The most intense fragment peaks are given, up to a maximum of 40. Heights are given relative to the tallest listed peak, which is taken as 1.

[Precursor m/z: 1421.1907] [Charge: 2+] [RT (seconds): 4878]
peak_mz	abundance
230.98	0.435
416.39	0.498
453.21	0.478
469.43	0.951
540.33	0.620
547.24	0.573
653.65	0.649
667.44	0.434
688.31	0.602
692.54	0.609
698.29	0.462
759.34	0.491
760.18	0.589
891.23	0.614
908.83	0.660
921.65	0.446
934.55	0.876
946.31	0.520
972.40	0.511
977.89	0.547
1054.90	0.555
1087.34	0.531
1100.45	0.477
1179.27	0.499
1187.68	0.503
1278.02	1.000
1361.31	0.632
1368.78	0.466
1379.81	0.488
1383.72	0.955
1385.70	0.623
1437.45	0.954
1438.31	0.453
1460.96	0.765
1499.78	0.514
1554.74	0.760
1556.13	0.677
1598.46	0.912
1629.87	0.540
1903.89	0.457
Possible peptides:
  SLGTGAPIIESPYGDPVSPEDAPESISR [0.90]
Modifications: none
Chemical formula: C123H193N31O46
Precursor mass error: -1.7 ppm
Backbone bonds with an ion: 7 of 27
Precursor neutral mass: 2840.367 Da
Order taken from the database: S1-G5, A6-S11, P12-D15, P16-V17, P19-D21, P23-R28
Peaks accounted for: 688.31 [y6] | 759.34 [y7] | 1100.45 [y10] | 1187.68 [y11] | 1383.72 [y13] | 908.83 [y17++] | 416.39 [b5] | 469.43 [b6-H2O] | 921.65 [b10-H2O] | 1556.13 [y15 or b16]

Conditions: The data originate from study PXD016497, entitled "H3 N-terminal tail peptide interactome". The sample derives from Xenopus laevis. The sample: material: egg extract; extract: biotinylated H3.3 N-terminal tail peptide pull-down, streptavidin beads. Digest: trypsin. Note that the data were acquired on Orbitrap Fusion with HCD fragmentation. The fragment scans are low resolution (about ±0.5 m/z).